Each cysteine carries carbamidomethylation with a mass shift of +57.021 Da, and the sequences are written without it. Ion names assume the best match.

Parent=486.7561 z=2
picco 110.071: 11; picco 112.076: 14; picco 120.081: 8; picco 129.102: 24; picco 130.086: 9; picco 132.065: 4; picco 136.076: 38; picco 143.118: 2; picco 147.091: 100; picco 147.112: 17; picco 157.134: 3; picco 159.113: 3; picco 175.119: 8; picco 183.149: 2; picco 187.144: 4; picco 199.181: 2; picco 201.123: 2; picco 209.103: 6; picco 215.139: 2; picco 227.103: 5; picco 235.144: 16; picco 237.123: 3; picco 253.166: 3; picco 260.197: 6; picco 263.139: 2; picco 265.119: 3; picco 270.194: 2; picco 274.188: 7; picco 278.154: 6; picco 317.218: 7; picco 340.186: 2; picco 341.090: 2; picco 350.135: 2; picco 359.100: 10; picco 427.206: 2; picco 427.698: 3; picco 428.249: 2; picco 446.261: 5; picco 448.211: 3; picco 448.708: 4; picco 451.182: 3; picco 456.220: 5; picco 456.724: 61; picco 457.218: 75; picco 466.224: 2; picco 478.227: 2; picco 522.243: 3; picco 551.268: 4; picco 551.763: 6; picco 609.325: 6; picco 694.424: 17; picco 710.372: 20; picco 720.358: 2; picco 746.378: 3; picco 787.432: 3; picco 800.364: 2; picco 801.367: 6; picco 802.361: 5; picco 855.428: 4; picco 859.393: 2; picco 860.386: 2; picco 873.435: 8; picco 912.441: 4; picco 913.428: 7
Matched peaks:
147.11  y1 +K
260.20  y2 +L
317.22  y3 +G
446.26  y4 +E
609.33  y5 +Y
710.37  y6 +T
873.44  y7 +Y
263.14  b2 +VY
129.10  y1-H2O
130.09  y1-NH3
428.25  y4-H2O
855.43  y7-H2O
235.14  a2
350.14  internal YEG
451.18  internal TYEG
136.08  immonium Y
Candidates:
  VYTYEGLK - 99%
Chemical formula: C46H69N9O14; Matched intensity: 28%; Backbone bonds with an ion: 7 of 7; Observed mass: 971.498 Da; Order taken from the database: none

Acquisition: The digestion used trypsin. Acquisition details: instrument Orbitrap Exploris 480, fragmentation HCD.